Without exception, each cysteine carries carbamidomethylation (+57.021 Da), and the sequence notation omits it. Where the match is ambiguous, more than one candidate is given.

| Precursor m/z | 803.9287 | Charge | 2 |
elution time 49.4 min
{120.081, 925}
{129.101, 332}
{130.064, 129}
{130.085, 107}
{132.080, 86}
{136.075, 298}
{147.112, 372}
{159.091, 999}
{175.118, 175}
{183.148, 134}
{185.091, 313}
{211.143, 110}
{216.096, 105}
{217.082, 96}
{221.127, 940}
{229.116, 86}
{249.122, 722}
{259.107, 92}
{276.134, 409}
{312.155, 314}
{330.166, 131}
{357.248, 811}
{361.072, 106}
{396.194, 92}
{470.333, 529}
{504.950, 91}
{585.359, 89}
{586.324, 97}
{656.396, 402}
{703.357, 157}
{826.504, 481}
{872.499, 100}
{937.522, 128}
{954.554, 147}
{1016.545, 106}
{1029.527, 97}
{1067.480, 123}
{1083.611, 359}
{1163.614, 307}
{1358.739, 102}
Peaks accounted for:
y1 +K 147.11
y3 +PI 357.25
y4 +L 470.33
y5 +D 585.36
y6 +A 656.40
y8 +GI 826.50
y9 +Q 954.55
y10 +E 1083.61
y12 +FQ 1358.74
b2 +TF 249.12
b3 +F 396.19
y1-H2O 129.10
y1-NH3 130.09
y9-NH3 937.52
a2 221.13
internal LP-CO 183.15
internal LP 211.14
internal DL 229.12
internal FQ 276.13
imm F 120.08
First choice: TFFQEQGIADLPIK (prob. 0.99)
Modifications: none; Molecular formula: C75H115N17O22; Calculated mass: 1605.8403 Da; Mass error: +1.6 ppm; Cleavages seen: 10 of 13; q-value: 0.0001; Protein: Putative ARF1-directed GTPase-activating protein (TGGT1_225310, A0A125YW26); Protein's organism: Toxoplasma gondii; Order not shown by the fragments: T1-F2, G7-I8, P12-I13

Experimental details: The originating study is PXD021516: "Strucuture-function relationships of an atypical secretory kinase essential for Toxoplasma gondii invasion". Sample: Toxoplasma gondii GT1. RON4 immunoprecipitate run into SDS-PAGE gel, in-gel trypsin digestion, nanoLC (Easy nLC 1000, C18) on Q Exactive Plus Orbitrap. The protease here was trypsin. Analysis was carried out on Q Exactive Plus.